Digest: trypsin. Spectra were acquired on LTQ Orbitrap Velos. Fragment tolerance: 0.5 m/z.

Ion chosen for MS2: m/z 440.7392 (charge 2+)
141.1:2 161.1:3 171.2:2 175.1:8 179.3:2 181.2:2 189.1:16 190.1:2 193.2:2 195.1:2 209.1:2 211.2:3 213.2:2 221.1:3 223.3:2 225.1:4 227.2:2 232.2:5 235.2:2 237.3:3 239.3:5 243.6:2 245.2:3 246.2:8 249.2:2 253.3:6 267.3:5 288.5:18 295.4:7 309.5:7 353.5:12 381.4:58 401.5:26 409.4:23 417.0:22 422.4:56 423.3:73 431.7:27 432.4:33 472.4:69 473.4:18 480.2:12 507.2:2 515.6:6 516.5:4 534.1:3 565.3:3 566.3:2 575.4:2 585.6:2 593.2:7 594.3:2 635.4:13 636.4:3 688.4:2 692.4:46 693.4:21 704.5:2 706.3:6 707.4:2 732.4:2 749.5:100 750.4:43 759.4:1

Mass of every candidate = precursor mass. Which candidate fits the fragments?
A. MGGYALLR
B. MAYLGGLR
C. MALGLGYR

It's A: MGGYALLR. Matched b and y ions by option: 13 for A, 6 for B and 4 for C.

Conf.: 99%
Matched peaks:
161.1 a2
175.1 y1
189.1 b2
246.2 b3
401.5 y3
431.7 p-18(2+)
472.4 y4
473.4 y4 13C
480.2 b5
565.3 a6
593.2 b6
594.3 b6 13C
635.4 y5
636.4 y5 13C
688.4 b7-18
692.4 y6
693.4 y6 13C
706.3 b7
707.4 b7 13C
749.5 y7
750.4 y7 13C